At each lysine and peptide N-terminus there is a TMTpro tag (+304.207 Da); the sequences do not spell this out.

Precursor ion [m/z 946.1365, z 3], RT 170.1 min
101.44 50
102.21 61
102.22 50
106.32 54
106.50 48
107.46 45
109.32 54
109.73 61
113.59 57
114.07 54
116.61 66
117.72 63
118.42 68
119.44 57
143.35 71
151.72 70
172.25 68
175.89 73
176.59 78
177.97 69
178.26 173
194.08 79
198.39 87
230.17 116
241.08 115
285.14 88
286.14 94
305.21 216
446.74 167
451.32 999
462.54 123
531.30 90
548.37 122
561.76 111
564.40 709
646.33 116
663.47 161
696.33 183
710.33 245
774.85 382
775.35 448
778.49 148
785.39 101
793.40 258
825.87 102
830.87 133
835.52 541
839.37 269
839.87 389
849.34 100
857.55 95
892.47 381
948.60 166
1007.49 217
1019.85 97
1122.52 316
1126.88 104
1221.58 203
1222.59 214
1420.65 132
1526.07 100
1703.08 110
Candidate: PEDFVDDVS[Phospho]EEELLGDVLK 99%
PTMs: phosphorylation on S9 | Calculated monoisotopic mass: 2835.3964 Da | Mass error: -3.1 ppm | Share of listed intensity explained: 47% | Cleavages seen: 13 of 18 | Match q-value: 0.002 | Peptide ends: one end was not made by the enzyme | Order not shown by the fragments: P1-E2, S9-L13
What each peak is:
101.44 50 none
102.21 61 none
102.22 50 none
106.32 54 none
106.50 48 none
107.46 45 none
109.32 54 none
109.73 61 none
113.59 57 none
114.07 54 none
116.61 66 none
117.72 63 none
118.42 68 none
119.44 57 none
143.35 71 none
151.72 70 none
172.25 68 none
175.89 73 none
176.59 78 none
177.97 69 none
178.26 173 none
194.08 79 none
198.39 87 none
230.17 116 none
241.08 115 none
285.14 88 none
286.14 94 int LGD
305.21 216 tag ion
446.74 167 none
451.32 999 y(1)
462.54 123 none
531.30 90 b(2)
548.37 122 none
561.76 111 none
564.40 709 y(2)
646.33 116 b(3)
663.47 161 y(3)
696.33 183 none
710.33 245 none
774.85 382 none
775.35 448 none
778.49 148 y(4)
785.39 101 none
793.40 258 b(4)
825.87 102 none
830.87 133 none
835.52 541 y(5)
839.37 269 none
839.87 389 none
849.34 100 none
857.55 95 none
892.47 381 b(5)
948.60 166 y(6)
1007.49 217 b(6)
1019.85 97 none
1122.52 316 b(7)
1126.88 104 none
1221.58 203 b(8)
1222.59 214 b(8) 13C
1420.65 132 none
1526.07 100 none
1703.08 110 none

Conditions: Sample conditions: fraction: 5. The digesting enzyme was trypsin. Peptide fragmentation: HCD.